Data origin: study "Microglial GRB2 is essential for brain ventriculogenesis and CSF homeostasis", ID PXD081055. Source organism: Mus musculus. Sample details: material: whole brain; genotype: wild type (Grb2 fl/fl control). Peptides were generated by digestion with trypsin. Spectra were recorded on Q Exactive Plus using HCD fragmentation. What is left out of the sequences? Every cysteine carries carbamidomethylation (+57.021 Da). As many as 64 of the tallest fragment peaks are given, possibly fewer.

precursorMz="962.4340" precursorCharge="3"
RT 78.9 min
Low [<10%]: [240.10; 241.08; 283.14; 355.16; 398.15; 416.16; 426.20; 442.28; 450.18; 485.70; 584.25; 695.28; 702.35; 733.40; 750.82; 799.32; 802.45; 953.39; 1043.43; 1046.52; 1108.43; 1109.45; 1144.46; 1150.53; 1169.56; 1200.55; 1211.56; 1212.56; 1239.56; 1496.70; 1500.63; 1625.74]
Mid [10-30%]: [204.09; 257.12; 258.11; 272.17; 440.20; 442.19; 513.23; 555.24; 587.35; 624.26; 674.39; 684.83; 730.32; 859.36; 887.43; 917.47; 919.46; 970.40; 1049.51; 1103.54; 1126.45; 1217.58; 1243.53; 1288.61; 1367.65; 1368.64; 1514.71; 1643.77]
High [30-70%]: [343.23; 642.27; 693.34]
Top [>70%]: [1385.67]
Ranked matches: {"SPQEAEPCASSVQEPANGEDQSPFPVK": "99%"}
Modified residues: only the fixed ones
Elemental formula: C121H185N33O47S
Precursor error: -0.7 ppm
Bonds covered: 17 of 26
Protein match: Capping protein inhibiting regulator of actin like (Cracdl, E9Q3M9)
Protein positions: 867-893
Taxon: Mus musculus
Residues the ladder does not order: S1-E4, P7-A9, P23-F24, P25-K27
Fragment annotation:
- 240.10: internal-QE-18
- 258.11: internal-QE
- 283.14: internal-PAN
- 343.23: y3
- 355.16: internal-PQE
- 416.16: internal-PCAS
- 426.20: internal-PQEA
- 442.19: b4
- 513.23: b5
- 555.24: internal-PQEAE
- 587.35: y5
- 624.26: b6-18
- 642.27: b6
- 674.39: y6
- 684.83: y13-17^2
- 693.34: y13^2
- 802.45: y7
- 917.47: y8
- 970.40: b9
- 1046.52: y9
- 1103.54: y10
- 1126.45: b11-18
- 1144.46: b11
- 1200.55: y11-17
- 1217.58: y11
- 1243.53: b12
- 1288.61: y12
- 1367.65: y13-18
- 1368.64: y13-17
- 1385.67: y13
- 1496.70: y14-18
- 1500.63: b14
- 1514.71: y14
- 1625.74: y15-17